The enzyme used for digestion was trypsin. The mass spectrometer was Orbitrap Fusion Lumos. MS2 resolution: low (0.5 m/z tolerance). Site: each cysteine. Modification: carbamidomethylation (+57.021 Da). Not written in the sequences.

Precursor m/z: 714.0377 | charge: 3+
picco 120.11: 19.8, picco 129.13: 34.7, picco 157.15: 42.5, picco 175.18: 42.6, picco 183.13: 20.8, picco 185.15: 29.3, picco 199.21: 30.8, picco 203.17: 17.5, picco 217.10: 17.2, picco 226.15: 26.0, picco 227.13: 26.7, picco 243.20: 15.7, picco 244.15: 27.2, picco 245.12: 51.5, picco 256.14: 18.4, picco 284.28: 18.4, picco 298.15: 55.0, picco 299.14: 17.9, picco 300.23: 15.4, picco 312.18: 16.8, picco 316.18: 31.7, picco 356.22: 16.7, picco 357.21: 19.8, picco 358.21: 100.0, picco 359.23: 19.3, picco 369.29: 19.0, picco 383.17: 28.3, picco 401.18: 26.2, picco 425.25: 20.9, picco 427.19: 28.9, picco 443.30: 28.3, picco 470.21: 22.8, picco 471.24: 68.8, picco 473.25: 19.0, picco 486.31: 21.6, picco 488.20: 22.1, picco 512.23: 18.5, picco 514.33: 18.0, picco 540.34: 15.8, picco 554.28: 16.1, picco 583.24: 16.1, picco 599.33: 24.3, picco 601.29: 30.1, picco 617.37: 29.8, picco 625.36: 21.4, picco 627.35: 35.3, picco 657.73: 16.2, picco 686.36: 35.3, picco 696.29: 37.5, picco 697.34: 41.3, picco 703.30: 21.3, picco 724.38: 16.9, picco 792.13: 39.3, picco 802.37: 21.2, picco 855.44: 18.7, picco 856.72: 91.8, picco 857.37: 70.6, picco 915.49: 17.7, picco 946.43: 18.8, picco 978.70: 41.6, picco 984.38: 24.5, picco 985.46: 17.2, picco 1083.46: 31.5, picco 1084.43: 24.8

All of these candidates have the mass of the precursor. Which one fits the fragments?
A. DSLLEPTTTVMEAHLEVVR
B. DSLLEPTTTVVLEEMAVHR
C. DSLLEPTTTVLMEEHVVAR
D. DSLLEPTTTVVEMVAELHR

Candidate D.

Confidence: 99%
Peaks accounted for:
| m/z | ion |
|---|---|
| 175.18 | y1+ |
| 203.17 | b2+ |
| 298.15 | b3-H2O+ |
| 312.18 | y2+ |
| 316.18 | b3+ |
| 401.18 | a4+ |
| 425.25 | y3+ |
| 540.34 | b5-H2O+ |
| 554.28 | y4+ |
| 625.36 | y5+ |
| 724.38 | y6+ |
| 792.13 | y14++ |
| 855.44 | y7+ |
| 856.72 | y15++ |
| 857.37 | b8+ |
| 984.38 | y8+ |
| 985.46 | y8+ M+1 |
| 1083.46 | y9+ |
| 1084.43 | y9+ M+1 |